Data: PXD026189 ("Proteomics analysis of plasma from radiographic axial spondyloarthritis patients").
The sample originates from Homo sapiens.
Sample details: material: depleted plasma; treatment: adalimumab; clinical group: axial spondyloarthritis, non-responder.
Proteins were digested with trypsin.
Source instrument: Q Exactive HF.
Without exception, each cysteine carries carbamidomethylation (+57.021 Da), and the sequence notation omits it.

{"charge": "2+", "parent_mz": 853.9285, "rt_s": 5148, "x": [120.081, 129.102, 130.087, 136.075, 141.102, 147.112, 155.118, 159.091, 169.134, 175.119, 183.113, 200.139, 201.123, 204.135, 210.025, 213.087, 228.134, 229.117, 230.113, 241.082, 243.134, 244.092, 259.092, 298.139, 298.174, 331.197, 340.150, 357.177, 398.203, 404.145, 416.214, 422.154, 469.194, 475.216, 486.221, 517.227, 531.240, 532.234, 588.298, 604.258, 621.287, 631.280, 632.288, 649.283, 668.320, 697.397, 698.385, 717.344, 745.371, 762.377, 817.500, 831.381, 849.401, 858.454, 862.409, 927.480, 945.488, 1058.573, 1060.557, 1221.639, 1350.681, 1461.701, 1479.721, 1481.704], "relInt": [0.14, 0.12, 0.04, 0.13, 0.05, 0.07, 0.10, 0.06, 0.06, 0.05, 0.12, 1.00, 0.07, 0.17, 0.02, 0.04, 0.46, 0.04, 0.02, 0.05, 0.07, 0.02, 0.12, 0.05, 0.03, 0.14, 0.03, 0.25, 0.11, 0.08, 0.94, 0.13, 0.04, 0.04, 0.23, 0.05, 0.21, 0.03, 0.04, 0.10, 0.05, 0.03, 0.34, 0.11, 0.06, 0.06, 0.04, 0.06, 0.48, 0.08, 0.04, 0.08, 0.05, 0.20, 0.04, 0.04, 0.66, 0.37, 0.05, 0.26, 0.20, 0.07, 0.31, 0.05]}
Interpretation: NIQ(deam)EYLSILTDPDGK
Confidence: 99%
Formula: C75H119N17O28; Mass error: +0.8 ppm; Cleavages seen: 12 of 14; From protein: Apolipoprotein B-100 (APOB, P04114); Measured neutral mass: 1705.842 Da
Assignments:
  129.10 y1-H2O
  130.09 y1-NH3
  136.08 imm Y
  147.11 y1
  183.11 LS-H2O internal
  200.14 a2
  201.12 LS internal
  204.14 y2
  213.09 DP internal
  228.13 b2
  241.08 Q(deam)E-H2O internal
  243.13 IQ(deam) internal
  259.09 Q(deam)E internal
  340.15 b3-NH3
  357.18 b3
  398.20 y4-H2O
  404.15 Q(deam)EY-H2O internal
  416.21 y4
  422.15 Q(deam)EY internal
  469.19 b4-NH3
  486.22 b4
  531.24 y5
  621.29 a5
  632.29 y6
  649.28 b5
  745.37 y7
  831.38 b7-H2O
  849.40 b7
  858.45 y8
  927.48 y9-H2O
  945.49 y9
  1058.57 y10
  1221.64 y11
  1350.68 y12
  1461.70 y13-H2O
  1479.72 y13